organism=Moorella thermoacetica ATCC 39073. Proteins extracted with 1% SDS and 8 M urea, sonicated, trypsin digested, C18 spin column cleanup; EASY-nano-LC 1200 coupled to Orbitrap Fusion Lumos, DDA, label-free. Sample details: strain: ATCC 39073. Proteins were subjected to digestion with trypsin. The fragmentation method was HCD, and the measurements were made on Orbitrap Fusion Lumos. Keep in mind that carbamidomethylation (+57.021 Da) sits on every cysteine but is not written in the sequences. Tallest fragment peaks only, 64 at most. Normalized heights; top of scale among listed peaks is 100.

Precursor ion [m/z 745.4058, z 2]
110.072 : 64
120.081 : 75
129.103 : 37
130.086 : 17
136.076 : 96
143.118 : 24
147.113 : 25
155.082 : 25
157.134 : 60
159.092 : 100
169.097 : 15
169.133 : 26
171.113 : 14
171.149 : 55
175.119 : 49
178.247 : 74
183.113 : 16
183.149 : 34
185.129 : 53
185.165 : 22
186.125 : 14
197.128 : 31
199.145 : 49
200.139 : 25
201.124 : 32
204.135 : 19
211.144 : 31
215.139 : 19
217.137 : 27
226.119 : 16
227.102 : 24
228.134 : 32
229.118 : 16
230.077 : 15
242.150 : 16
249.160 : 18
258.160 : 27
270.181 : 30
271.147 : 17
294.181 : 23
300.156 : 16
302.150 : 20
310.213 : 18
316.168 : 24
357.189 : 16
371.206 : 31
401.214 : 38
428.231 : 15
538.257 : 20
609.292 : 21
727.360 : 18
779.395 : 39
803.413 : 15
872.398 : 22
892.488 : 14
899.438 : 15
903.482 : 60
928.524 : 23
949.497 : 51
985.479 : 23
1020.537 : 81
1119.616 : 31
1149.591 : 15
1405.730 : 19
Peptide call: IAWVAGLGLAEDFK (confident, 99%)
PTMs: none
Precursor error: -0.4 ppm
Explained intensity: 37%
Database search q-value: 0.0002
Observed mass: 1488.797 Da
Residues the ladder does not order: I1-A2, G8-L9, E11-D12
Interpreted peaks: 120.081 imm F | 129.103 y1-H2O | 130.086 y1-NH3 | 147.113 y1 | 157.134 a2 | 159.092 imm W | 185.129 b2 | 228.134 int(VAG) | 242.150 int(AGL) | 294.181 y2 | 371.206 b3 | 428.231 int(AWVA) | 538.257 y4 | 609.292 y5 | 779.395 y7 | 892.488 y8 | 949.497 y9 | 1020.537 y10 | 1119.616 y11